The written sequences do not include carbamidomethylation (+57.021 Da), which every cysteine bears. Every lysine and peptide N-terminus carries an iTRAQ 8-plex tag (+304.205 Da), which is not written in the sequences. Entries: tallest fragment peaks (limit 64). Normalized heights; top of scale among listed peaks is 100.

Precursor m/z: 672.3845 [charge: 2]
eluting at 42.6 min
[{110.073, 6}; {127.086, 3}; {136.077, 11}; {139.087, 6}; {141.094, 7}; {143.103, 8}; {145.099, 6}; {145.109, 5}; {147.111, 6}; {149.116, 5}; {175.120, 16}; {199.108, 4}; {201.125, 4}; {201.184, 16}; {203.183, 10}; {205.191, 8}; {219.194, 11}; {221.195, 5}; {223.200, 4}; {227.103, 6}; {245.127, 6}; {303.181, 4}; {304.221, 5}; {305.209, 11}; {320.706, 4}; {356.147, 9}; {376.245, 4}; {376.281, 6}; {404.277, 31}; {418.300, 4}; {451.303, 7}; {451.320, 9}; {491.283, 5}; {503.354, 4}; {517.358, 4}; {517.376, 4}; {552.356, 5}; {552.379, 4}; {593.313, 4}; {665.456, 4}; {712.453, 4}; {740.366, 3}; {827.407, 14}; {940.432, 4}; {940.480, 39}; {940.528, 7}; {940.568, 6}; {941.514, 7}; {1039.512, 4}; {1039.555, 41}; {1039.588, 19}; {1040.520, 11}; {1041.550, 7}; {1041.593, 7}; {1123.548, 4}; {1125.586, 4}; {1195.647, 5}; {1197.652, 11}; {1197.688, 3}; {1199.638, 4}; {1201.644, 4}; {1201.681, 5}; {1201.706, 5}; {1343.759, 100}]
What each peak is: 175.120 (y1) | 245.127 (y2-NH3) | 305.209 (intact tag) | 376.281 (a1) | 404.277 (b1) | 517.358 (b2) | 593.313 (y5) | 740.366 (y6) | 827.407 (y7) | 940.480 (y8) | 1343.759 (precursor)
Rank 1: VLSFSLMSR 99%
Modifications: only the fixed ones
Calculated monoisotopic mass: 1342.7586 Da
Error: -3.1 ppm
Backbone bonds with an ion: 5 of 8
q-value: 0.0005
Taxon: Felis catus
Order taken from the database: S5-S8

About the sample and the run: Sampled organism(s): Felis catus. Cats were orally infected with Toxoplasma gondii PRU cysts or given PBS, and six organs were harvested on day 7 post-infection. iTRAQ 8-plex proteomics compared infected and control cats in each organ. The sample: time: 7 days post-infection. The protease used was trypsin. Spectra were acquired on TripleTOF 5600.